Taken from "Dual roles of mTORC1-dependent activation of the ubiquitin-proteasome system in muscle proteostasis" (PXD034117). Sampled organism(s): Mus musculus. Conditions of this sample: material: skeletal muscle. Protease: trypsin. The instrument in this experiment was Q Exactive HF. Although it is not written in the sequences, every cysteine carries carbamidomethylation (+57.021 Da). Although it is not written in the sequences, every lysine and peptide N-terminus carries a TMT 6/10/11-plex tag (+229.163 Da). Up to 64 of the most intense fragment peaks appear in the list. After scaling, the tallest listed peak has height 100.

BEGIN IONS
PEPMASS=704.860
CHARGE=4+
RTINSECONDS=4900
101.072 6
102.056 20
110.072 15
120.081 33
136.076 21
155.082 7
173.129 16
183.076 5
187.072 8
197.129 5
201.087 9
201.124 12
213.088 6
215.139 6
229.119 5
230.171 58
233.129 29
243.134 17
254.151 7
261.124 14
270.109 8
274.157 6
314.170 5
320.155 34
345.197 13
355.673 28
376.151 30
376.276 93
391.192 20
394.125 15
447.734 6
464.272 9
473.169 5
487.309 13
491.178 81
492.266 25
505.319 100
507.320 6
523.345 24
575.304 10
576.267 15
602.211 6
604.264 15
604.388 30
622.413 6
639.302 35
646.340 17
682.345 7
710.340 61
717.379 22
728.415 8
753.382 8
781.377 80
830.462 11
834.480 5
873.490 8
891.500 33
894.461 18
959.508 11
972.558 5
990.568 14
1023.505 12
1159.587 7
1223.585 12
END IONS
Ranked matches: {"DFM(+15.99)AALEAEPYDDIVGETVEK": "almost certain, 99%"}
Monoisotopic mass: 2815.3879 Da
Explained intensity: 83%
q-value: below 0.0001
Order not shown by the fragments: A8-E9, P10-I14, E17-T18
Fragment assignments: 376.276 y1; 505.319 y2; 604.388 y3; 834.480 y5; 891.500 y6; 990.568 y7; 345.197 b1; 492.266 b2; 639.302 b3; 710.340 b4; 781.377 b5; 894.461 b6; 1023.505 b7; 1223.585 b9; 487.309 y2-H2O; 873.490 y6-H2O; 972.558 y7-H2O; 575.304 b3-CH4SO; 646.340 b4-CH4SO; 717.379 b5-CH4SO; 830.462 b6-CH4SO; 959.508 b7-CH4SO; 1159.587 b9-CH4SO; 464.272 a2; 682.345 a4; 753.382 a5; 173.129 int TV-CO; 183.076 int EA-H2O; 187.072 int GE; 201.087 int EA; 201.124 int TV; 215.139 int LE-CO; 229.119 int DI; 233.129 int PY-CO; 243.134 int LE; 261.124 int PY; 314.170 int ALE; 376.151 int PYD; 394.125 int YDD; 491.178 int PYDD; 604.264 int PYDDI; 102.056 imm E; 120.081 imm F; 136.076 imm Y; 230.171 whole tag